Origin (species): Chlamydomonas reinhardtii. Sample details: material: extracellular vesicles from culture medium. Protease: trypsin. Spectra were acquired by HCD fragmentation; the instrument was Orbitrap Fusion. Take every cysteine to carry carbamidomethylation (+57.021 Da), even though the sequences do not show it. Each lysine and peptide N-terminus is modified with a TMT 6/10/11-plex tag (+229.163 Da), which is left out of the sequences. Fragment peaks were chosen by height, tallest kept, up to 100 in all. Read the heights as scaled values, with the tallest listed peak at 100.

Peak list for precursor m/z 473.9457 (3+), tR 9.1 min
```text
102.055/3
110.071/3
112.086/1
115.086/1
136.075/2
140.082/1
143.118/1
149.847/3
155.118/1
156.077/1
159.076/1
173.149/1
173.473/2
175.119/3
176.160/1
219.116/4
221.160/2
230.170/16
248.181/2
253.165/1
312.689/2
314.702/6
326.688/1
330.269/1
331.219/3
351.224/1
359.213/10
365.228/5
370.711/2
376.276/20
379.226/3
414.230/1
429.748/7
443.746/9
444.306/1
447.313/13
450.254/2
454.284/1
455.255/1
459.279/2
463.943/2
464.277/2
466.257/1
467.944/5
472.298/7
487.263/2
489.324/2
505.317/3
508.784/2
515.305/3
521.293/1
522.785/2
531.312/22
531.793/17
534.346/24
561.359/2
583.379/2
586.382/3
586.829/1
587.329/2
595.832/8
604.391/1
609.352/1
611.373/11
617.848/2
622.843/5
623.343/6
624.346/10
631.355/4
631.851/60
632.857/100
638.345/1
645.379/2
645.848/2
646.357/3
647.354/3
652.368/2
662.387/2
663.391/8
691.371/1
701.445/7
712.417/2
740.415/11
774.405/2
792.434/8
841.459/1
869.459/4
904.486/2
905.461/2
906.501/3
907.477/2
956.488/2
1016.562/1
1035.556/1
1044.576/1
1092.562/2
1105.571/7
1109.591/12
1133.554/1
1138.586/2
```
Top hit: ELREESAK (0.99)
Modified residues: only the fixed ones
Calculated mass: 1418.8135 Da
Precursor error: +1.3 ppm
Backbone bonds with an ion: 7 of 7
Observed mass: 1418.815 Da
Residues whose order the peaks leave open: none
Matched peaks:
376.276: y1
447.313: y2
534.346: y3
663.391: y4
792.434: y5
531.312: y7++
359.213: b1
472.298: b2
314.702: b3++
379.226: b4++
443.746: b5++
487.263: b6++
522.785: b7++
645.379: y4-H2O
646.357: y4-NH3
466.257: y6-NH3++
454.284: b2-H2O
611.373: b3-NH3
740.415: b4-NH3
370.711: b4-NH3++
869.459: b5-NH3
956.488: b6-NH3
331.219: a1
444.306: a2
467.944: precursor-H2O+++
102.055: immonium E
112.086: immonium R-NH3
230.170: tag ion